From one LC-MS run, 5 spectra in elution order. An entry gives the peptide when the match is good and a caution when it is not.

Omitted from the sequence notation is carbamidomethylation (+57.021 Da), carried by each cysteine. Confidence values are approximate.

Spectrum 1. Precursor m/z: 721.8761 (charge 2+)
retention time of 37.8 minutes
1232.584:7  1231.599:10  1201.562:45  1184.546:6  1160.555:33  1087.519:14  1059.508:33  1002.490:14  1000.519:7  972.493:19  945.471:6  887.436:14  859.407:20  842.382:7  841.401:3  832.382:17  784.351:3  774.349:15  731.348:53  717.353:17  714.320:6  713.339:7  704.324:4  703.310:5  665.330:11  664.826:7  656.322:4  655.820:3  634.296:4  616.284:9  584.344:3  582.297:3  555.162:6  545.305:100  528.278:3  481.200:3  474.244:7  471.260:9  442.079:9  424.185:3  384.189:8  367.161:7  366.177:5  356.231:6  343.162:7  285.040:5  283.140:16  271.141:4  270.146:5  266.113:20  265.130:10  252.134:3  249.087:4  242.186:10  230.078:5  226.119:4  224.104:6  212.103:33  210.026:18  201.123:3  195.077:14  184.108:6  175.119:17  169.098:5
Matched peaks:
mz,ion
175.12,y(1)
242.19,b(2)
343.16,internal-NDI
356.23,b(3)
366.18,y(5)++
471.26,b(4)
584.34,b(5)
616.28,y(4)-H2O
634.30,y(4)
656.32,y(10)-H2O++
665.33,y(10)++
713.34,y(5)-H2O
714.32,y(5)-NH3
731.35,y(5)
841.40,y(6)-H2O
842.38,y(6)-NH3
859.41,y(6)
972.49,y(7)
1087.52,y(8)
1184.55,y(9)-NH3
1201.56,y(9)
Putative peptide: IKNDIQPW[Oxidation]QER - medium, 70% / another sequence or form - very low, 30%
Neutral mass: 1441.738 Da

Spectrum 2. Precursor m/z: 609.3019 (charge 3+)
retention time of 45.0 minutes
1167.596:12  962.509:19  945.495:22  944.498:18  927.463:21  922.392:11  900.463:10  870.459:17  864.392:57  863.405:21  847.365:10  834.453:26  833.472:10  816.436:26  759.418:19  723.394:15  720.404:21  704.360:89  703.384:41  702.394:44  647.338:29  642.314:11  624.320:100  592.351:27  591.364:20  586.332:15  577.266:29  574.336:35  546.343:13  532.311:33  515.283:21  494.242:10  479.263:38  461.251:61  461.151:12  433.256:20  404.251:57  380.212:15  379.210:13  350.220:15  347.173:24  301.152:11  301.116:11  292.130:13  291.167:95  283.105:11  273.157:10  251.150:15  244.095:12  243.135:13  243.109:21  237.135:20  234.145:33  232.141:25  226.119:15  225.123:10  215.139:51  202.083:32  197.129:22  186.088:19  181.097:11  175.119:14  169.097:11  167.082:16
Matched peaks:
mz,ion
186.09,internal-QG
215.14,a(2)
225.12,b(2)-H2O
234.15,y(2)
237.14,internal-HV
243.11,internal-QGG
243.14,b(2)
244.10,internal-N[Deamidated]Q
251.15,internal-LH
273.16,y(3)-H2O
291.17,y(3)
301.12,internal-GN[Deamidated]Q
350.22,internal-LHV
380.21,b(7)-H2O++
404.25,y(4)
515.28,y(5)-NH3
532.31,y(5)
574.34,b(5)-H2O
592.35,b(5)
647.34,y(6)
702.39,b(6)-H2O
703.38,b(6)-NH3
704.36,y(7)
720.40,b(6)
759.42,b(7)-H2O
816.44,b(8)-H2O
834.45,b(8)
847.37,y(8)-NH3
864.39,y(8)
944.50,b(9)-H2O
962.51,b(9)
Putative peptide: EILHVQGGQCGN[Deamidated]QIGSK - fairly high, 95%
Monoisotopic mass: 1824.8788 Da
Intensity explained: 57%
Backbone bonds with an ion: 11 of 16
Neutral mass: 1824.884 Da
Residues whose order the peaks leave open: E1-I2, L3-V5, S16-K17

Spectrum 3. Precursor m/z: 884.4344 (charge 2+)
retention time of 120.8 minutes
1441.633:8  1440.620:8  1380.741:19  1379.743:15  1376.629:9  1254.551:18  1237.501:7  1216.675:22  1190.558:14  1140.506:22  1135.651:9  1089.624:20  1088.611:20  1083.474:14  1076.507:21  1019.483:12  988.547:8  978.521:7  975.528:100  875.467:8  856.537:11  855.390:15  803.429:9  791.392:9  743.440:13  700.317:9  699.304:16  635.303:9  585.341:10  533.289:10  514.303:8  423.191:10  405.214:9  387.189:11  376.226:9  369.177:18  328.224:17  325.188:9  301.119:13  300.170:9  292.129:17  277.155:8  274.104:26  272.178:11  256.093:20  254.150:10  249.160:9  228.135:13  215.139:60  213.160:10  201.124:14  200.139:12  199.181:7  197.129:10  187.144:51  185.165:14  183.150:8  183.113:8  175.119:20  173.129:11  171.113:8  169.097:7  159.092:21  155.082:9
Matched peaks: none made
Putative peptide: unknown
Neutral mass: 1766.854 Da

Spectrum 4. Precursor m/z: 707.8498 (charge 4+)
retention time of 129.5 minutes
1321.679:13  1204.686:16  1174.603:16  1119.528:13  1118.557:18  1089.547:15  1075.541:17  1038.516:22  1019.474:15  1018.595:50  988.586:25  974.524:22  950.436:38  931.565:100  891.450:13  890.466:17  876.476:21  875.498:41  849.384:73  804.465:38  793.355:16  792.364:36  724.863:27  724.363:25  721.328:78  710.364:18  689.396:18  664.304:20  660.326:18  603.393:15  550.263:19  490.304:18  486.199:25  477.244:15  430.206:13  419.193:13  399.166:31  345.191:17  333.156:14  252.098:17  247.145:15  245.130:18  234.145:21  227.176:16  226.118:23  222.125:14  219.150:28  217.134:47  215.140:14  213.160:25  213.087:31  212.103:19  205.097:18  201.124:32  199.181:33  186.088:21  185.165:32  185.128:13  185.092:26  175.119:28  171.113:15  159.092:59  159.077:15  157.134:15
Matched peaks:
mz,ion
159.09,imm. W
186.09,internal-GAG
201.12,y(2)-NH3
226.12,b(3)
333.16,internal-FGQ
419.19,y(3)-NH3
430.21,b(5)
550.26,y(4)
664.30,y(5)
721.33,y(6)
724.36,b(13)++
724.86,b(13)++ isotope
792.36,y(7)
849.38,y(8)
950.44,y(9)
974.52,b(9)
Putative peptide: AGPFGQLFRPDNFVFGQTGAGNNW[Dioxidation]AK - low, 40% / another sequence or form - low, 60%
Neutral mass: 2827.370 Da

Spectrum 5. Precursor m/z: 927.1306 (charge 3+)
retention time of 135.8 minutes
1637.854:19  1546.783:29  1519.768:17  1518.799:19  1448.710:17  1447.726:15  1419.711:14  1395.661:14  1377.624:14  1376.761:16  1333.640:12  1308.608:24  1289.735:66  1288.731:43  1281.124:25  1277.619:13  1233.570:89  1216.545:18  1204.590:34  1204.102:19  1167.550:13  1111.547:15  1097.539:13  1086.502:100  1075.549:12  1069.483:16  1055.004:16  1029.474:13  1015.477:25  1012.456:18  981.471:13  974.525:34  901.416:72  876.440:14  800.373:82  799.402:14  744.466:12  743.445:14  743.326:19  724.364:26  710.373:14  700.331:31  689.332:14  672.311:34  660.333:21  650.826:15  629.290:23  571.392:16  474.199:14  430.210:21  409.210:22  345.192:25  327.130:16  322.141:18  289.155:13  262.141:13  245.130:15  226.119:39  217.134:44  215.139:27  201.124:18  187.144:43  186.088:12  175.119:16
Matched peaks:
mz,ion
186.09,internal-GQ
201.12,y(2)-NH3
217.13,internal-PF-CO
226.12,b(3)
245.13,internal-PF
327.13,internal-PDN
430.21,b(5)
474.20,internal-PDNF
650.83,b(12)++
672.31,y(6)
724.36,b(13)++
800.37,y(8)
901.42,y(9)
974.53,b(9)
981.47,y(18)++
1012.46,y(10)-NH3
1029.47,y(10)
1055.00,y(19)++
1069.48,y(11)-NH3
1086.50,y(11)
1111.55,y(20)++
1216.55,y(12)-NH3
1233.57,y(12)
1277.62,y(23)++
1308.61,b(25)-NH3++
1447.73,b(13)
1518.80,a(14)
1546.78,b(14)
Putative peptide: AGPFGQLFRPDNFVFGQTGAGNN[Ammonia-loss]WAK - very low, 35% / AGPFGQLFRPDNFVFGQTGAGN[Ammonia-loss]NWAK - very low, 35% / another sequence or form - very low, 30%
These differ only in where the modification sits.
Neutral mass: 2778.370 Da

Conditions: Proteins were cut into peptides with trypsin. These spectra were measured on Q Exactive.